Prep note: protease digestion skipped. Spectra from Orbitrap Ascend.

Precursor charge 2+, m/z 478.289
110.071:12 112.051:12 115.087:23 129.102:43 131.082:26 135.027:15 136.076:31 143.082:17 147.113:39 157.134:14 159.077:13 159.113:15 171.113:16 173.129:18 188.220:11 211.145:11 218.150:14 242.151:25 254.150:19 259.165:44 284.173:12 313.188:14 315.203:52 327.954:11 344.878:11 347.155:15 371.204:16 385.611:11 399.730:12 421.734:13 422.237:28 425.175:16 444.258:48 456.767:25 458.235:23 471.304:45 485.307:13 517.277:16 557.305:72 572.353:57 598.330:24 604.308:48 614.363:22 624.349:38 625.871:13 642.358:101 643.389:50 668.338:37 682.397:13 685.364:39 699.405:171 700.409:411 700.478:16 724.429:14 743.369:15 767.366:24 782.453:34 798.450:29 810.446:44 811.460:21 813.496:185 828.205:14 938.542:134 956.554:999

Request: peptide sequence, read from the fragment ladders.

Precursor record: m/z 478.289 | charge 2+ | neutral mass 954.563 Da.

Starting from water plus a proton (19.018), the y series reads from the C-terminus:
y1 147.113: +128.095 = K
y2 218.150: +71.037 = A
y4 471.304: +253.154 = a gap (could be P + R, in either order)
y5 572.353: +101.049 = T
y6 643.389: +71.036 = A
y7 700.409: +57.020 = G
y8 813.496: +113.087 = L/I
Going from the last y ion to the whole peptide (MH+): 142.07 = maybe A + A

The b series goes from the N-terminus, and its starting value is a proton (1.007):
b2 143.082: +142.075 = maybe A + A
b4 313.188: +170.106 = a gap (could be A + V, or G + L/I, in either order)

That gives [gap 142.075]LGAT[gap 253.154]AK; these steps do not settle the rest. Mass does not tell L from I, so L stands for either.

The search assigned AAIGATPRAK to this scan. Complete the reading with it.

142.075 Da is AA, whose residues add up to 142.074.
253.154 Da is PR, whose residues add up to 253.154.
The peptide's calculated mass is 954.561 Da.

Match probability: 0.99
Identified fragments: 115.087 a2; 129.102 y1-H2O; 143.082 b2; 147.113 y1; 218.150 y2; 242.151 int(AIG); 313.188 b4; 471.304 y4; 572.353 y5; 643.389 y6; 682.397 y7-H2O; 700.409 y7; 813.496 y8
Probably mixed in: ASLQVSSHK/2 at m/z 478.76, with 159.077 b2; 284.173 y2; 371.204 y3; 458.235 y4; 557.305 y5; 685.364 y6; 798.450 y7